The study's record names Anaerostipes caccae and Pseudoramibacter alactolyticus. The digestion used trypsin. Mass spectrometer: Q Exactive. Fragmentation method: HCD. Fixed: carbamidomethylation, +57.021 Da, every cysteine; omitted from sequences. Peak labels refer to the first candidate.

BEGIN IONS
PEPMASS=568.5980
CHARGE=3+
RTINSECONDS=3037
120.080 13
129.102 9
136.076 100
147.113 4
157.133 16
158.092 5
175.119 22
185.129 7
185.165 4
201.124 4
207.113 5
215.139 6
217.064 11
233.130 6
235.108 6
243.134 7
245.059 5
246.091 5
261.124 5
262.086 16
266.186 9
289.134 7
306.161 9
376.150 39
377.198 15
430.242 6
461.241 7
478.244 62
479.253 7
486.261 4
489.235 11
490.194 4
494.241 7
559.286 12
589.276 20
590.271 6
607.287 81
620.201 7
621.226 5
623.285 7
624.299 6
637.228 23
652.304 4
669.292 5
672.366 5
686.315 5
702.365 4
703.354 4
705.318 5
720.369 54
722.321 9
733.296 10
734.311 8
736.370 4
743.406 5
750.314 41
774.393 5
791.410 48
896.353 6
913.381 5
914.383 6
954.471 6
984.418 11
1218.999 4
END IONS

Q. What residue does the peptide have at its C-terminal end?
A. Arginine (R)

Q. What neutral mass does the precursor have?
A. 1702.772 Da = 3 × (m/z − 1.00728).

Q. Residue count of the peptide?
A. A total of 14 residues.

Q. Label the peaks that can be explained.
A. 175.12 [y1 +R], 306.16 [y2 +M], 377.20 [y3 +A], 478.24 [y4 +T], 607.29 [y5 +E], 720.37 [y6 +L], 791.41 [y7 +A], 954.47 [y8 +Y], 262.09 [b2 +M[Oxidation]N], 637.23 [b5 +PYD], 750.31 [b6 +L], 913.38 [b7 +Y], 984.42 [b8 +A], 158.09 [y1-NH3], 289.13 [y2-NH3], 589.28 [y5-H2O], 702.37 [y6-H2O], 245.06 [b2-NH3], 620.20 [b5-NH3], 686.32 [b6-CH4SO], 896.35 [b7-NH3], 722.32 [a6], 157.13 [int AL-CO], 185.13 [int AL], 207.11 [int YA-CO], 215.14 [int LE-CO], 233.13 [int PY-CO], 235.11 [int YA], 243.13 [int LE], 261.12 [int PY], 376.15 [int PYD], 489.24 [int PYDL], 490.19 [int NPYD], 136.08 [Imm-Y]

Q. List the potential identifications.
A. {"M[Oxidation]NPYDLYALETAMR": "confident"}